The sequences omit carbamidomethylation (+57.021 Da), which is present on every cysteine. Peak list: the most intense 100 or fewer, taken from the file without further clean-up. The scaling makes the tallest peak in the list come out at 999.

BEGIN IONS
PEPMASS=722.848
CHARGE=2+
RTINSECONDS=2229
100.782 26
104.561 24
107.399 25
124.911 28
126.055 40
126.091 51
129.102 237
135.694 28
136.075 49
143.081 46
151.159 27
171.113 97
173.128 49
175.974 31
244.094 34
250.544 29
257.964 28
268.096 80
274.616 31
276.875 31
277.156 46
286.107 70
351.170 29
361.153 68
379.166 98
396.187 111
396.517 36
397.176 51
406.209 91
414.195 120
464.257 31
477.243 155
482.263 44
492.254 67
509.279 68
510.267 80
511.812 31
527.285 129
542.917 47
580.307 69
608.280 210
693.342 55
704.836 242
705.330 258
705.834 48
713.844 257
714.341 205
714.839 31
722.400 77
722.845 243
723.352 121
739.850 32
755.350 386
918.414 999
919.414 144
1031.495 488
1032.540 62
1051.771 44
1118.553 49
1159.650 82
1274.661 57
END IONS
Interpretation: (+42.01)-QDKIYFMAGSSR 0.99
Molecular formula: C63H97N17O20S
Calculated mass: 1443.6816 Da
Share of listed intensity explained: 64%
From protein: Endoplasmin (HSP90B1, P14625)
Taxon: Homo sapiens
Neutral mass: 1443.681 Da
Order taken from the database: Q1-D2, G9-R12
Fragment ions: [(136.08, "Y immonium"), (143.08, "a1"), (268.10, "b2-H2O"), (277.16, "int(IY)"), (286.11, "b2"), (396.19, "b3-H2O"), (397.18, "b3-NH3"), (406.21, "y4"), (414.20, "b3"), (477.24, "y5"), (509.28, "b4-H2O"), (527.29, "b4"), (580.31, "y10(2+)"), (608.28, "y6"), (713.84, "prec-H2O(2+)"), (714.34, "prec-H2O(2+) 13C"), (714.84, "prec-H2O(2+) 13C2"), (722.85, "prec(2+)"), (723.35, "prec(2+) 13C"), (755.35, "y7"), (918.41, "y8"), (919.41, "y8 13C"), (1031.50, "y9")]

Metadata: The specimen is from Homo sapiens. Peptides were generated by digestion with trypsin. The peptide ions were fragmented by HCD.